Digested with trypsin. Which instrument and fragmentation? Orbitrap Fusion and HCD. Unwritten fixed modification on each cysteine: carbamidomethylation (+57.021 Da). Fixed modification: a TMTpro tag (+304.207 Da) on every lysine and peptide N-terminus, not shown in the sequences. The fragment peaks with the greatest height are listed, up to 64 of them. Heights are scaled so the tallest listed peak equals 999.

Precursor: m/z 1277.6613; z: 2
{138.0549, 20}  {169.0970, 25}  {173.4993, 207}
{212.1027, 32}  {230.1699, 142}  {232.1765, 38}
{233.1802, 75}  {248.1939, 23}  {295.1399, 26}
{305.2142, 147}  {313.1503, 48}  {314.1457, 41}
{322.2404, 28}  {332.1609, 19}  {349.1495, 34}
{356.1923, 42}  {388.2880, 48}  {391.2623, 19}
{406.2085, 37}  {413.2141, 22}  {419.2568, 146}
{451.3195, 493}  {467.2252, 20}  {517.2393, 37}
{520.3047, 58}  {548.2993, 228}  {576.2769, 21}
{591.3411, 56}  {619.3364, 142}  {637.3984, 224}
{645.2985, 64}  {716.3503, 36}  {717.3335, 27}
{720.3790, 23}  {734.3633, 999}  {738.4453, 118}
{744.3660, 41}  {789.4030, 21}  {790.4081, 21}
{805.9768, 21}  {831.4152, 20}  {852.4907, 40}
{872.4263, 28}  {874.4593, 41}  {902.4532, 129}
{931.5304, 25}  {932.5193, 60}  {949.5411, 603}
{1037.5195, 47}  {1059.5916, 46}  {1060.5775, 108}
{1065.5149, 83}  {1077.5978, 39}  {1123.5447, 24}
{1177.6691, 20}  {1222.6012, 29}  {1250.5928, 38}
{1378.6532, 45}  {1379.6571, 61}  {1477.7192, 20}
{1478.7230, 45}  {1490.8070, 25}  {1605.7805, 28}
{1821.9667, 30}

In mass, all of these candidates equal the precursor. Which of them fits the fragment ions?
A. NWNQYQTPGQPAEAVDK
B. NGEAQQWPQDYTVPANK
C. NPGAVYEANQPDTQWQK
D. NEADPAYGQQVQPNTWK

D fits best. b and y ions that find a matching peak: 2 for A, 2 for B, 2 for C and 17 for D.

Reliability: very strong, 99%
Identified fragments:
- PA internal, 169.0970
- PN internal, 212.1027
- PNT-H2O internal, 295.1399
- whole tag, 305.2142
- PNT internal, 313.1503
- GQQ internal, 314.1457
- PAY internal, 332.1609
- YGQ internal, 349.1495
- QQV internal, 356.1923
- a1+, 391.2623
- GQQV internal, 413.2141
- b1+, 419.2568
- y1+, 451.3195
- PAYGQ internal, 517.2393
- a2+, 520.3047
- b2+, 548.2993
- a3+, 591.3411
- b3+, 619.3364
- y2+, 637.3984
- PAYGQQ internal, 645.2985
- b4-H2O+, 716.3503
- b4-NH3+, 717.3335
- b4+, 734.3633
- y3+, 738.4453
- b5+, 831.4152
- y4+, 852.4907
- a6+, 874.4593
- b6+, 902.4532
- y5-H2O+, 931.5304
- y5-NH3+, 932.5193
- y5+, 949.5411
- a7+, 1037.5195
- y6-H2O+, 1059.5916
- y6-NH3+, 1060.5775
- b7+, 1065.5149
- y6+, 1077.5978
- a9+, 1222.6012
- b9+, 1250.5928
- b10+, 1378.6532
- b10+ isotope, 1379.6571
- b11+, 1477.7192
- b12+, 1605.7805